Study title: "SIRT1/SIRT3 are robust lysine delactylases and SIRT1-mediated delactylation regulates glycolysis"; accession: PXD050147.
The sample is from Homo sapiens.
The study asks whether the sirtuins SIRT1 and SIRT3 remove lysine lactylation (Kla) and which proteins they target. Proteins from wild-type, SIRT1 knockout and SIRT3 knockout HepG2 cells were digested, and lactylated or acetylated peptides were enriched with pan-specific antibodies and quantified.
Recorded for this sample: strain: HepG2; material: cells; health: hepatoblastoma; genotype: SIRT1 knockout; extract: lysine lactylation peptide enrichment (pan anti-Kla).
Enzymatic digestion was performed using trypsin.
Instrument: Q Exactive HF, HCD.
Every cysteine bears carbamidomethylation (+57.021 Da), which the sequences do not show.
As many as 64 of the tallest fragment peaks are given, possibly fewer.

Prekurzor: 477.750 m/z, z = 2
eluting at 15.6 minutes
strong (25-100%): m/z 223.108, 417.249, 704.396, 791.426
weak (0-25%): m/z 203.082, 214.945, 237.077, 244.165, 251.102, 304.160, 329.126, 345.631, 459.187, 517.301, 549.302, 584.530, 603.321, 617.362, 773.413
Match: YSSK(lac)LER (90%)
Modifications: lactylation on K4 | Monoisotopic mass: 953.4818 Da | Bond coverage: 5 of 6 | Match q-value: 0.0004 | Protein match: Histone-lysine N-methyltransferase SETD2 (SETD2, Q9BYW2) | Organism: Homo sapiens | Precursor neutral mass: 953.485 Da
Peak assignments: a2+ at 223.108; b2+ at 251.102; y2+ at 304.160; y3+ at 417.249; y4+ at 617.362; y5+ at 704.396; y6-H2O+ at 773.413; y6+ at 791.426